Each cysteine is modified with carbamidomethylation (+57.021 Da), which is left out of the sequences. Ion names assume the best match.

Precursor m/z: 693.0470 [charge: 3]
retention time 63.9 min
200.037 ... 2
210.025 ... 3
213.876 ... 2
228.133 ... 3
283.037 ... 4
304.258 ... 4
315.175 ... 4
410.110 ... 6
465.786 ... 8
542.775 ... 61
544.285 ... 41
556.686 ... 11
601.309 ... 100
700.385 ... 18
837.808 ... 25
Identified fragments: 228.133: b3+, 544.285: y6+, 601.309: y7+, 700.385: y8+
Best hit: AGVIEPEDIVAVLAVGPSGAGR
Probability: 0.60
Precursor neutral mass: 2076.119 Da

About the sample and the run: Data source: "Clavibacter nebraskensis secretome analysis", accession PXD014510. The sample under study is from Clavibacter nebraskensis NCPPB 2581. Sample conditions: material: bacterial secretome; strain: DOAB232 (weakly aggressive); medium: tomato xylem sap (non-host). The proteins underwent trypsin digestion. Source instrument: Q Exactive.